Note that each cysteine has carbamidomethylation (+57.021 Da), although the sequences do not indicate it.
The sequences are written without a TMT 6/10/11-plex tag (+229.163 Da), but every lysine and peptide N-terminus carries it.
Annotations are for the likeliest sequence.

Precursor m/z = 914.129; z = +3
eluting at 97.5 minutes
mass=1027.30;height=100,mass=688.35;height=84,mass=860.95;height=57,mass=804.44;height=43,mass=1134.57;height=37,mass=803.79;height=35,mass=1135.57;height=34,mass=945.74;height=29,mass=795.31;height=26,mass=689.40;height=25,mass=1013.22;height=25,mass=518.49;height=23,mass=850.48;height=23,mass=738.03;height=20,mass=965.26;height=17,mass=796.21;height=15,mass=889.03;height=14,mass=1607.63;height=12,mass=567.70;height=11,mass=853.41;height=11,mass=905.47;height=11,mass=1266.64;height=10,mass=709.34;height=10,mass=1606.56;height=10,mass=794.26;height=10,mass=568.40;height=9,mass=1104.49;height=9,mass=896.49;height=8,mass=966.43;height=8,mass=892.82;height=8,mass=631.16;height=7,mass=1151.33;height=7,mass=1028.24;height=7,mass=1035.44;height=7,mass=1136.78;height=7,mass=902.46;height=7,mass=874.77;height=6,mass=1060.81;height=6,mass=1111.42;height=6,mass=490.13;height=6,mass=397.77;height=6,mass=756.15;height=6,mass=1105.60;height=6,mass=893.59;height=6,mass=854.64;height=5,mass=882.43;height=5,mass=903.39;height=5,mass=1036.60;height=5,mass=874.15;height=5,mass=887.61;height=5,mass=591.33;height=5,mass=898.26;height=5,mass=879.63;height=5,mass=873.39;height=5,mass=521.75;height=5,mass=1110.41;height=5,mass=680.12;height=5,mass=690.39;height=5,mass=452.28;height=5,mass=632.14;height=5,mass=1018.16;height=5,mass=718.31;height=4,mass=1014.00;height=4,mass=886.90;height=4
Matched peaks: 490.13 = y3; 591.33 = y4; 688.35 = y5; 1151.33 = y9; 1266.64 = y10; 1606.56 = y13; 803.79 = y13++; 853.41 = y14++; 631.16 = b3; 794.26 = b4; 397.77 = b4++; 1035.44 = b6; 518.49 = b6++; 1134.57 = b7; 567.70 = b7++; 738.03 = b10++; 945.74 = b14++; 1027.30 = b15++; 689.40 = y5 isotope; 1036.60 = b6 isotope; 1135.57 = b7 isotope; 1607.63 = y13 isotope
Proposed sequence: TYHYLQVPQDDWGGYPTGGK, almost certain
Explained intensity: 54%
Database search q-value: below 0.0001
Neutral mass: 2739.365 Da
Order not shown by the fragments: T1-H3, L5-Q6, P8-D10, W12-G14, G18-K20

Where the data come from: Source organism: Mus musculus. Experimental condition: strain: C57BL/6J background; material: hippocampus; time: postnatal day 20; extract: total proteome (phospho-enrichment flow-through), high-pH reversed-phase fraction; tmt mix: 5 control and 5 Ndr1/2 double knockout hippocampi; fraction: high-pH fraction 4. The sample was digested using trypsin. Data were collected with CID fragmentation on Orbitrap Eclipse. Fragment masses are of low resolution, good to about 0.5 m/z.